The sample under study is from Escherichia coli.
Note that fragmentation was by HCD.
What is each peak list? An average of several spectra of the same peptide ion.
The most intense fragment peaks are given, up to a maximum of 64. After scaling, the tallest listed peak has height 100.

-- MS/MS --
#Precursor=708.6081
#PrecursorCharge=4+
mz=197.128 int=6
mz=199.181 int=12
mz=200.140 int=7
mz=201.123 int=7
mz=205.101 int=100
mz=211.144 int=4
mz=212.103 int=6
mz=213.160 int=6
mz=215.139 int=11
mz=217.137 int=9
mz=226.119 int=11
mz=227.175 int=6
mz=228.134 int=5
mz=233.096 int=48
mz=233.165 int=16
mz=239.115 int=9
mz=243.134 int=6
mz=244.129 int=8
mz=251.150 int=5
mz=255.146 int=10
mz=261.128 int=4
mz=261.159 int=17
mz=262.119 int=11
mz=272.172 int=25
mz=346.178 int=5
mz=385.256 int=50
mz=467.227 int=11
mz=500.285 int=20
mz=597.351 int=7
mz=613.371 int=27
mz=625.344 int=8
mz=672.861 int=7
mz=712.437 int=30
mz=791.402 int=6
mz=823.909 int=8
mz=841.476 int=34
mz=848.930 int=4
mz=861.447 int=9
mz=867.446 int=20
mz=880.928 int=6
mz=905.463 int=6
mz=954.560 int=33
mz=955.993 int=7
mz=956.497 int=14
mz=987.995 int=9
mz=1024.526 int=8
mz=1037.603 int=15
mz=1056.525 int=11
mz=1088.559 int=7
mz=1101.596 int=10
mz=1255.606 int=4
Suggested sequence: TMLFNIHTLDWDDKM(ox)LEVLDIPR - 0.99
PTMs: oxidation on M15; Molecular formula: C127H199N31O38S2; Explained intensity: 83%; Cleavages seen: 14 of 22; From protein: Glycerol kinase (glpK, P0A6F3); Protein positions: 190-212; Order not shown by the fragments: T1-M2, F4-I6, T8-L9, D10-D12, D13-K14, P22-R23
Labelled peaks: {"197.128": "TL-18 internal", "200.140": "NI-28 internal", "205.101": "a2", "211.144": "IP internal", "213.160": "VL internal", "215.139": "TL internal", "228.134": "NI internal", "233.096": "b2", "233.165": "LF-28 internal", "239.115": "HT internal", "243.134": "LE internal", "244.129": "DK internal", "251.150": "IH internal", "255.146": "y2-17", "261.128": "M(ox)L internal", "261.159": "LF internal", "262.119": "FN internal", "272.172": "y2", "346.178": "b3", "385.256": "y3", "467.227": "HTLD internal", "500.285": "y4", "613.371": "y5", "672.861": "y11^2", "712.437": "y6", "841.476": "y7", "848.930": "y14-64^2", "880.928": "y14^2", "954.560": "y8", "955.993": "y16-64^2", "956.497": "y16-64^2+i", "987.995": "y16^2", "1024.526": "y17-64^2", "1037.603": "y9-64", "1056.525": "y17^2", "1101.596": "y9"}